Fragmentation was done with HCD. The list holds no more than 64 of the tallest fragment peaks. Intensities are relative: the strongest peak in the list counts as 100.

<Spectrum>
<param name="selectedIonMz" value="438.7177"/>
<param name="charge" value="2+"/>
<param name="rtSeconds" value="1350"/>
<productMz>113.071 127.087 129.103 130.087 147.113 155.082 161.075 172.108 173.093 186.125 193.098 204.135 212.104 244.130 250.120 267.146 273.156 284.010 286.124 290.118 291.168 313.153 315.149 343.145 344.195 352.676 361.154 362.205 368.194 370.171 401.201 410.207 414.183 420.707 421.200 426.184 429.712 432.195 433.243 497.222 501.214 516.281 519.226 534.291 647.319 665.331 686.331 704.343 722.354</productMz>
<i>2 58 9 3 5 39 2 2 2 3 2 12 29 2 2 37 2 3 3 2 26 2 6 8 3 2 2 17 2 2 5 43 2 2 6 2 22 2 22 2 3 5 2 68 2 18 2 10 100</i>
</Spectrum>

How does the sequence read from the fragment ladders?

For the precursor at m/z 438.7177 in charge state 2+, the neutral mass is 875.421 Da.

The y-ion series, read from the C-terminus, with a start of 19.018 (water plus a proton):
y1 147.113: +128.095 = K
y2 204.135: +57.022 = G
y3 291.168: +87.033 = S
y4 362.205: +71.037 = A
y5 433.243: +71.038 = A
y6 534.291: +101.048 = T
y7 665.331: +131.040 = M
y8 722.354: +57.023 = G
Last y -> MH+ (whole peptide): 154.07 = tentatively G + P, order unknown

b ladder (N-terminus first), start = proton (1.007):
b2 155.082: +154.075 = tentatively G + P, order unknown
b3 212.104: +57.022 = G
b4 343.145: +131.041 = M

So far the sequence reads <154.075>GMTAASGK, with masses in place of the unread parts.

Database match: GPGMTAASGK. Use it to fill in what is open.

154.075: GP, 154.074 by calculation
The peptide's calculated mass is 875.417 Da.

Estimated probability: 0.99
Ion assignments: 147.113 y1 | 204.135 y2 | 291.168 y3 | 362.205 y4 | 433.243 y5 | 534.291 y6 | 665.331 y7 | 722.354 y8 | 410.207 y9++ | 155.082 b2 | 212.104 b3 | 343.145 b4 | 129.103 y1-H2O | 130.087 y1-NH3 | 186.125 y2-H2O | 273.156 y3-H2O | 344.195 y4-H2O | 516.281 y6-H2O | 647.319 y7-H2O | 704.343 y8-H2O | 352.676 y8-H2O++ | 401.201 y9-H2O++ | 426.184 b5-H2O | 497.222 b6-H2O | 127.087 a2 | 315.149 a4 | 429.712 parent-H2O++ | 173.093 int(TA) | 244.130 int(TAA) | 286.124 int(PGM) | 290.118 int(GMT) | 361.154 int(GMTA)